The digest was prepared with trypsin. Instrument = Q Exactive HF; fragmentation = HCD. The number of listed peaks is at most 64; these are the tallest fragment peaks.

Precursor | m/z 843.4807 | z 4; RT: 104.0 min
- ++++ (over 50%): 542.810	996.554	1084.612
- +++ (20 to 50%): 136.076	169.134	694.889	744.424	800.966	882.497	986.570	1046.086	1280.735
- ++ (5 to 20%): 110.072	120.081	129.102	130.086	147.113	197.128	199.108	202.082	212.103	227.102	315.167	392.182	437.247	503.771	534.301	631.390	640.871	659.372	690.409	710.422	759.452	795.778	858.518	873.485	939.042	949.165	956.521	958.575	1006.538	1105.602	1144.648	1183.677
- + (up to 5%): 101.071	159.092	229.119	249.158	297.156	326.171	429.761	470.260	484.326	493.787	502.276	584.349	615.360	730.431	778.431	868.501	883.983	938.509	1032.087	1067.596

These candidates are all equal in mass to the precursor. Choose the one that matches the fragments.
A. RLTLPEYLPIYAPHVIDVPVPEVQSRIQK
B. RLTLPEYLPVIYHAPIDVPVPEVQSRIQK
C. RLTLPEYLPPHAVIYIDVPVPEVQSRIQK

The peptide is RLTLPEYLPPHAVIYIDVPVPEVQSRIQK (C). How many b and y ions match? 24 for A, 23 for B and 27 for C.

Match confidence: very high, 99%
Ions assigned: 101.071 immonium Q, 110.072 immonium H, 129.102 y1-H2O+, 130.086 y1-NH3+, 136.076 immonium Y, 147.113 y1+, 169.134 internal VP-CO, 197.128 internal VP, 199.108 internal PE-CO, 227.102 internal PE, 229.119 internal ID, 297.156 internal VQS-H2O, 315.167 internal VQS, 326.171 internal VPE, 392.182 internal YID, 429.761 y7++, 437.247 b7++, 484.326 b4+, 493.787 b8++, 502.276 internal PPHAV, 534.301 y9-NH3++, 542.810 y9++, 615.360 internal PPHAVI, 631.390 y5+, 640.871 y11++, 659.372 b11++, 690.409 y12++, 694.889 b12++, 710.422 b6+, 744.424 b13++, 759.452 y6+, 795.778 y21+++, 800.966 b14++, 858.518 y7+, 873.485 b7+, 882.497 b15++, 939.042 b16++, 958.575 a8+, 986.570 b8+, 996.554 b17++, 1046.086 b18++, 1067.596 y9-NH3+, 1084.612 y9+, 1144.648 y20++, 1183.677 y10+, 1280.735 y11+